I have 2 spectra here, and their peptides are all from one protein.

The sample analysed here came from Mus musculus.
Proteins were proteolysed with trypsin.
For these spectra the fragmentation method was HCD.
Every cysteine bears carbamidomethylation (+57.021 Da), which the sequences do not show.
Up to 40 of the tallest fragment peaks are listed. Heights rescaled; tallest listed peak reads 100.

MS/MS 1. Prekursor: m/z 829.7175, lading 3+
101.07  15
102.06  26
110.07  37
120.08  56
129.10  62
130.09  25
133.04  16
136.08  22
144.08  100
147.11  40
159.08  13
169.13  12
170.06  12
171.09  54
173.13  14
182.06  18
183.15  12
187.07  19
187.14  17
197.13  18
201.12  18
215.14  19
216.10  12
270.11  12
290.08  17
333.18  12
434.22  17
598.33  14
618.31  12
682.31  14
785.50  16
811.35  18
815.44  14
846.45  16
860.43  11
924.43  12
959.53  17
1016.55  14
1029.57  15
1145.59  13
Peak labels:
mz,ion
147.11,y1 +K
333.18,y3 +GE
434.22,y4 +T
682.31,y6 +TM[Oxidation]
811.35,y7 +E
924.43,y8 +L
598.33,b5
846.45,b7 +FT
959.53,b8 +L
1016.55,b9 +G
1145.59,b10 +E
129.10,y1-18
130.09,y1-17
618.31,y6-64
860.43,y8-64
102.06,imm E
120.08,imm F
133.04,imm C(cam)
Peptide call: VVRNEFTLGEECELETM[Oxidation]TGEK
Match confidence: secure

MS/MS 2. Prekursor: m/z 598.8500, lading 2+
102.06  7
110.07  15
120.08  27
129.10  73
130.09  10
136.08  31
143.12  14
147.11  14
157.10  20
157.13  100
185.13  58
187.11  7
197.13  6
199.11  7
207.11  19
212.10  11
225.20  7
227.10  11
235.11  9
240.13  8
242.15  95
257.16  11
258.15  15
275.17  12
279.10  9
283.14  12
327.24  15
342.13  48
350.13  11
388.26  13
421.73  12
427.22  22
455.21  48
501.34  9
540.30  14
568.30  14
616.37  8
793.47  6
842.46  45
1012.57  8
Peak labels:
mz,ion
147.11,y1 +K
275.17,y2 +Q
388.26,y3 +I
501.34,y4 +L
616.37,y5 +D
842.46,y7 +PE
421.73,y7(2+)
1012.57,y9 +GL
185.13,b2 +AI
242.15,b3 +G
129.10,y1-18
130.09,y1-17
257.16,y2-18
258.15,y2-17
157.13,a2
199.11,internal PE-28
227.10,internal PE
342.13,internal PED
455.21,internal LPED
568.30,internal PEDLI
102.06,imm E
Peptide call: AIGLPEDLIQK
Match confidence: secure

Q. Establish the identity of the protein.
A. Fatty acid-binding protein, liver (Fabp1, P12710).

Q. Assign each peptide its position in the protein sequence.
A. AIGLPEDLIQK (21-31), VVRNEFTLGEECELETMTGEK (58-78).

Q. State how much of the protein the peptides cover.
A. The peptides include 32 of the 127 residues of the protein (25%).